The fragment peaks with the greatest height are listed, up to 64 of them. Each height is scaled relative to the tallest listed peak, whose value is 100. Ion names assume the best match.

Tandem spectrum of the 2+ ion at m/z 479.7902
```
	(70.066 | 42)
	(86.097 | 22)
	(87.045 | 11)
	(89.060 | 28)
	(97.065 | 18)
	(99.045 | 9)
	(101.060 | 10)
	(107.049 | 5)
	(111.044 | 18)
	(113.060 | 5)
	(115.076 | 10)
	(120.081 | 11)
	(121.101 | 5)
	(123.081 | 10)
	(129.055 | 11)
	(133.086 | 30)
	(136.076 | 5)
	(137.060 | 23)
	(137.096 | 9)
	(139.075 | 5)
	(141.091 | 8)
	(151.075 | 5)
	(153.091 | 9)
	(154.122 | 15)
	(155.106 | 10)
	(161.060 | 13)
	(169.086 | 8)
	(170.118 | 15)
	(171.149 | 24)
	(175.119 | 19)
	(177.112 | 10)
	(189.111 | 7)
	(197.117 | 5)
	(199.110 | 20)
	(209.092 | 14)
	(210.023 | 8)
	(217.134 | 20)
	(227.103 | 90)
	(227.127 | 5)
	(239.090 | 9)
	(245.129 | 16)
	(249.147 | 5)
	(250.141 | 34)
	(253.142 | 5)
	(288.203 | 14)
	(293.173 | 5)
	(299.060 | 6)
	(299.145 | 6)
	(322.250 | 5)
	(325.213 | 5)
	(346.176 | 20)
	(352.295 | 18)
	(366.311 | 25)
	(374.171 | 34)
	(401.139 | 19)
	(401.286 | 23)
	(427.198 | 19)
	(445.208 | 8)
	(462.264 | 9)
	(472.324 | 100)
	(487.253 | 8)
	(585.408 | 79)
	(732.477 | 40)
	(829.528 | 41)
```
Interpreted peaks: y1 +R 175.119, y2 +I 288.203, y3 +L 401.286, y4 +A 472.324, y5 +L 585.408, y6 +F 732.477, y7 +P 829.528, b2 +[+27.9949]-TP 227.103, b3 +F 374.171, b4 +L 487.253, b2-H2O 209.092, a2 199.110, a3 346.176, int. PF-CO 217.134, int. PF 245.129, Imm-P 70.066, Imm-L/I 86.097, Imm-F 120.081
Putative peptide: [+27.9949]-TPFLALIR [0.85]; alternatively T[+27.9949]PFLALIR [0.05]
Molecular formula: C46H75N11O11 | Neutral mass: 957.566 Da

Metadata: Sampled organism(s): Arabidopsis thaliana. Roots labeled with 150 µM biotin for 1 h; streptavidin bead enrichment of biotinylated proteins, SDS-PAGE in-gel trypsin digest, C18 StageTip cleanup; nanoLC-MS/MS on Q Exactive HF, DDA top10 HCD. Recorded for this sample: strain: Col-0; material: root; treatment: biotin 150 µM, 1 h; extract: streptavidin pull-down of biotinylated proteins. The digest was prepared with trypsin. Instrument used: Q Exactive HF. Processing: isotope clusters collapsed and converted to charge 1; other peaks left as measured.